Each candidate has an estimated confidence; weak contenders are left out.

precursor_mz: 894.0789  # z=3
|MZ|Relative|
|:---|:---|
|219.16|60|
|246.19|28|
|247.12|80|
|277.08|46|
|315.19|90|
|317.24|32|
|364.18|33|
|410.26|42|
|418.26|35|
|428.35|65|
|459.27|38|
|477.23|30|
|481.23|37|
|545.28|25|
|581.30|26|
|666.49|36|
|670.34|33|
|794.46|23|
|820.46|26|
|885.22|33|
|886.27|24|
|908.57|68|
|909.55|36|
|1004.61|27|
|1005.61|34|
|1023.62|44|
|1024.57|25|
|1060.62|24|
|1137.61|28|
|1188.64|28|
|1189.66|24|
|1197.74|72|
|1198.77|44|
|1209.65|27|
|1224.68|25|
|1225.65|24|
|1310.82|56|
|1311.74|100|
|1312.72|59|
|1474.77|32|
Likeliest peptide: VFYAYAENTFYSSNDGGQTFTAVK
How sure: very strong
Other contenders: none
Modifications: none; Formula: C123H170N28O40; Monoisotopic mass: 2679.2129 Da; Precursor mass error: +0.7 ppm; Cleavages seen: 14 of 23; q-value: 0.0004; Protein match: cellulase (Ccel_1207, B8I0I9); Species: Ruminiclostridium cellulolyticum; Precursor neutral mass: 2679.215 Da
Peak labels: 1311.74 (y13), 247.12 (b2), 908.57 (y9), 219.16 (a2), 1312.72 (y13+i), 1023.62 (y10), 410.26 (b3), 481.23 (b4), 666.49 (y6), 909.55 (y9+i), 418.26 (y4), 1005.61 (y10-H2O), 1474.77 (y14), 317.24 (y3), 1188.64 (b10-H2O), 1137.61 (y11), 246.19 (y2), 820.46 (b14-H2O²⁺), 1224.68 (y12), 1024.57 (y10+i), 1189.66 (b10-H2O+i), 1225.65 (y12+i), 794.46 (y7)

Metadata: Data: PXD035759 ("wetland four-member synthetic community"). The enzyme used for digestion was trypsin. Instrument: LTQ Orbitrap Elite, HCD. Expect fragment mass errors of up to 0.5 m/z.